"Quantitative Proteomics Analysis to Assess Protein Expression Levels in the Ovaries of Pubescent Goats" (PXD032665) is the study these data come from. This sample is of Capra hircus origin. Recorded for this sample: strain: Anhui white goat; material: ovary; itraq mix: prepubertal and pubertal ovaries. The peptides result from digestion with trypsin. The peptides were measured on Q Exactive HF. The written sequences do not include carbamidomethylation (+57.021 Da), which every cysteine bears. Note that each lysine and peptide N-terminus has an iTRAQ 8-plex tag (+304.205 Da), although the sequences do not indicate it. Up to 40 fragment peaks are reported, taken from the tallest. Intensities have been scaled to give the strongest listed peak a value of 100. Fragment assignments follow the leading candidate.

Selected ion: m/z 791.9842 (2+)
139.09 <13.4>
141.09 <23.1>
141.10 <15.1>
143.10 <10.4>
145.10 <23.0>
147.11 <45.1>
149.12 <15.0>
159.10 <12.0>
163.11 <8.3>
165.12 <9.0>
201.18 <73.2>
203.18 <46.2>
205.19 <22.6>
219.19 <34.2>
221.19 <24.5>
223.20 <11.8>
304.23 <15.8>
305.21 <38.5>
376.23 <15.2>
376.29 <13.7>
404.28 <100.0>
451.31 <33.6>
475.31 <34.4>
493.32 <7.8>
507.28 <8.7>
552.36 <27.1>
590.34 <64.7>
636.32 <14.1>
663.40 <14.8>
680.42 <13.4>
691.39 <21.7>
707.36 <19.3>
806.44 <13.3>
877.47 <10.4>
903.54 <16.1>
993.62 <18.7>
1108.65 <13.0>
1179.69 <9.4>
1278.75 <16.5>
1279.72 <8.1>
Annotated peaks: y1 451.31, y2 552.36, y3 680.42, y6 993.62, y7 1108.65, y8 1179.69, b1 404.28, b2 475.31, b3 590.34, b4 691.39, b6 903.54, y3-NH3 663.40, a1 376.29, tag ion 305.21
First choice: VAN[Deamidated]TVIQTK (very high, 99%)
Modifications: deamidation on N3; Formula: C56[13C]14H123N17[15N]2O21; Theoretical neutral mass: 1581.9551 Da; Matched intensity: 45%; Measured neutral mass: 1581.954 Da; Residues the ladder does not order: V5-I6